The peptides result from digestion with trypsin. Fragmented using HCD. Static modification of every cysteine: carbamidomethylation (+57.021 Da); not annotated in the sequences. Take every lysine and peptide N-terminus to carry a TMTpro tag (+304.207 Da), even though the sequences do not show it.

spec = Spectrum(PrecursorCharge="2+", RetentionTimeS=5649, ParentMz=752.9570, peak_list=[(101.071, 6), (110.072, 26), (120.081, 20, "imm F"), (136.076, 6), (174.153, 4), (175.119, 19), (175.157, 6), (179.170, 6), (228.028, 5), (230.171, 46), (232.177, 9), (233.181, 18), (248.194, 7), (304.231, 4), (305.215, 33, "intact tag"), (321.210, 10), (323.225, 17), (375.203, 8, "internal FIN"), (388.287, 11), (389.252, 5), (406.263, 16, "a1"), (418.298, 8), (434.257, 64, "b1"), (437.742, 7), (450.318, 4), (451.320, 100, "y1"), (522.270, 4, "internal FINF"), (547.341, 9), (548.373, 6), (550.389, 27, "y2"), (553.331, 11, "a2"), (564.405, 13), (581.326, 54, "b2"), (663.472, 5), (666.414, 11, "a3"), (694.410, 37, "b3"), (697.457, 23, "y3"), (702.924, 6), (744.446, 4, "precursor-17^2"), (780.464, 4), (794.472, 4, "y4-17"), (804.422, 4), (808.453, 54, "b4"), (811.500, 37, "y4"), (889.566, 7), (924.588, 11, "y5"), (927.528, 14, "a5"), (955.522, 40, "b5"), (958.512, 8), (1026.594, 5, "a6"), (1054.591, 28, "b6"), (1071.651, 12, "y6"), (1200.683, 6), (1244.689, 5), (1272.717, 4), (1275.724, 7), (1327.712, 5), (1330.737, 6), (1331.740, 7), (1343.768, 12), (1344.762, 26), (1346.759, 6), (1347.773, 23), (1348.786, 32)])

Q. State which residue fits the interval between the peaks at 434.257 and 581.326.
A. Observed difference: 147.069. Matching residue: phenylalanine (F). Residue mass: 147.068.

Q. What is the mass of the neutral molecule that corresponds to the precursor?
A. Taking the proton mass 1.00728 off the m/z and then multiplying by 2 gives 1503.899 Da.

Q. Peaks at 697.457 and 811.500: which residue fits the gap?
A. The gap is 114.043, which matches asparagine (N), residue mass 114.043.

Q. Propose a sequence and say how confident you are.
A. EFINFVK
ID confidence: almost certain

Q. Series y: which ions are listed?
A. y1, y2, y3, y4, y5 and y6.

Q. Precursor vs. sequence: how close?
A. The error is +3.2 ppm relative to the theoretical m/z of 752.9546.

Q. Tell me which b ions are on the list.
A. b1, b2, b3, b4, b5 and b6.